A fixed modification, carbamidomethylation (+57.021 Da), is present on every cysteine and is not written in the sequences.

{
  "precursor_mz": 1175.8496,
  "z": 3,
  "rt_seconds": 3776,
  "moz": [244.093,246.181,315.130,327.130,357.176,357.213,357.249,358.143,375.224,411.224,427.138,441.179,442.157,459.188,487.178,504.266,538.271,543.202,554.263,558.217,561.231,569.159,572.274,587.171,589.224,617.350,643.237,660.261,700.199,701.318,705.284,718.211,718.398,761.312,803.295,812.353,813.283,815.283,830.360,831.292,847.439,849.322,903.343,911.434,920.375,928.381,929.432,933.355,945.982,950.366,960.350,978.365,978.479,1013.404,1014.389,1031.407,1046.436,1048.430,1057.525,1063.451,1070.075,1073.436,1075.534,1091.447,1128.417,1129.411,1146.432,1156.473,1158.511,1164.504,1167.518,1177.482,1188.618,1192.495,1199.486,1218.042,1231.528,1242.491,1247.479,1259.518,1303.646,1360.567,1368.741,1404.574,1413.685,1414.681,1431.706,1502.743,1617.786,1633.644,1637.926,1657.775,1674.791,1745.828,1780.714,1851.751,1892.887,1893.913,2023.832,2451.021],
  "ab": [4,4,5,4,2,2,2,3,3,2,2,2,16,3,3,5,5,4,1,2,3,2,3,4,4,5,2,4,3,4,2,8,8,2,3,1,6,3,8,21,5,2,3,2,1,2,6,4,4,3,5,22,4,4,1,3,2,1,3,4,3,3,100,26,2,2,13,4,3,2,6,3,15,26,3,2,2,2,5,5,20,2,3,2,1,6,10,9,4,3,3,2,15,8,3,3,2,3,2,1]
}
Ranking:
#1 ECHCMLFLTPDNDFAGDAQDIPMETLEEVK: confident
Modified residues: only the fixed ones | Molecular formula: C150H229N37O53S4 | Share of listed intensity explained: 77% | Bonds covered: 23 of 29 | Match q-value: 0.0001 | From protein: Ferredoxin-thioredoxin reductase, catalytic chain (ftrC, Q55389) | Position in protein: 85-114 | Taxon: Synechocystis sp.
Identified fragments:
- 246.181: y2
- 375.224: y3
- 504.266: y4
- 617.350: y5
- 718.398: y6
- 847.439: y7
- 978.479: y8
- 1075.534: y9
- 538.271: y9(2+)
- 1188.618: y10
- 1303.646: y11
- 1431.706: y12
- 1502.743: y13
- 1674.791: y15
- 1745.828: y16
- 1892.887: y17
- 1167.518: y21(2+)
- 1218.042: y22(2+)
- 427.138: b3
- 587.171: b4
- 718.211: b5
- 831.292: b6
- 978.365: b7
- 1091.447: b8
- 1192.495: b9
- 1404.574: b11
- 1633.644: b13
- 1780.714: b14
- 1851.751: b15
- 2451.021: b21
- 357.213: y3-H2O
- 1057.525: y9-H2O
- 1413.685: y12-H2O
- 1414.681: y12-NH3
- 1657.775: y15-NH3
- 1158.511: y21-H2O(2+)
- 569.159: b4-H2O
- 700.199: b5-H2O
- 813.283: b6-H2O
- 960.350: b7-H2O
- 1073.436: b8-H2O
- 803.295: a6
- 950.366: a7
- 1063.451: a8
- 1164.504: a9
- 244.093: internal QD
- 315.130: internal DAQ
- 327.130: internal PDN
- 357.176: internal QDI
- 358.143: internal PME
- 442.157: internal PDND
- 459.188: internal PMET
- 572.274: internal PMETL
- 589.224: internal PDNDF
- 660.261: internal PDNDFA
- 701.318: internal PMETLE

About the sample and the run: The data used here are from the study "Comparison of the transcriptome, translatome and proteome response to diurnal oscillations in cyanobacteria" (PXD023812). The sample is from Synechocystis sp. PCC 6803 substr. GT-I. Experimental condition: strain: PCC 6803 substrain GT-I; material: cells; medium: BG-11; setting: turbidostat photobioreactor, artificial day-night light regime, 7% CO2. Protease for the digest: trypsin. Precursors were fragmented using HCD; instrument: Q Exactive HF.